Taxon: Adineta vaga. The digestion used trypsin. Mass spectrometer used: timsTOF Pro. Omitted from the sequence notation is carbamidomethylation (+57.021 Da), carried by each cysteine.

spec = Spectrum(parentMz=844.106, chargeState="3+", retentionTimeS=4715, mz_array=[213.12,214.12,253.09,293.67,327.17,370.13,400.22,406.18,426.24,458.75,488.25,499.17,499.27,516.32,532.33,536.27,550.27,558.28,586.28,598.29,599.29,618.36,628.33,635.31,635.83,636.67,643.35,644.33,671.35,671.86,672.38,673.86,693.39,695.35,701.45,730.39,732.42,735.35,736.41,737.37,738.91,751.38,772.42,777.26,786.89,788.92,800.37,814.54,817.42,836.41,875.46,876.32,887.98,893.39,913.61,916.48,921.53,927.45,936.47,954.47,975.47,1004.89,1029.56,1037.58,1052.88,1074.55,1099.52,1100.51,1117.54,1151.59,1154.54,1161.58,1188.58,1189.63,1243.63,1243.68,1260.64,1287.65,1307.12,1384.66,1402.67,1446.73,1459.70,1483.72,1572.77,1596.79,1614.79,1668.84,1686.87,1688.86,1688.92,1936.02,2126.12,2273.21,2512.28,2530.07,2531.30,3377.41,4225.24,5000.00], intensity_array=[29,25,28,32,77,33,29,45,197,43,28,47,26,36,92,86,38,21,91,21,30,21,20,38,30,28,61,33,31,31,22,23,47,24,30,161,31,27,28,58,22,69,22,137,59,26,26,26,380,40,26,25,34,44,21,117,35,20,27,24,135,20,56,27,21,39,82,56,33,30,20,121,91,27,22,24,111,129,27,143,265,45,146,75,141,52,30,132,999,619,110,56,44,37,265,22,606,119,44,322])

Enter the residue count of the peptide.
Residues: 23.

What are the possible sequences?
QEFALHEVYAVDVLVSSGEGKPR, probability 0.99

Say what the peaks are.
y8 at 817.42, b12 at 1402.67, y7 at 730.39, b12-18 at 1384.66, b11 at 1287.65, y9 at 916.48, b10-17^2 at 586.28, b10 at 1188.58, b9-18 at 1099.52, b13-18 at 1483.72, b13^2 at 751.38, y6 at 643.35, b9-17 at 1100.51, y10 at 1029.56, b14-18 at 1596.79, y20 at 2126.12, y9^2 at 458.75, b11-18^2 at 635.31, b9-18^2 at 550.27, y21 at 2273.21, b11^2 at 644.33, b9 at 1117.54, y5^2 at 293.67, y13^2 at 671.86, b14 at 1614.79, b8-18 at 936.47, y15^2 at 788.92, y12 at 1243.68, b8 at 954.47

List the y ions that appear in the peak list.
y5, y6, y7, y8, y9, y10, y12, y13, y15, y20 and y21.

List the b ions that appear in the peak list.
b8, b9, b10, b11, b12, b13 and b14.

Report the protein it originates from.
Peptidase M24 domain-containing protein (XAT740_LOCUS58698, A0A816G6S3, Adineta ricciae), residues 231 to 253; number of other genes with the same peptide: 1.

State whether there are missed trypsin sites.
It has none.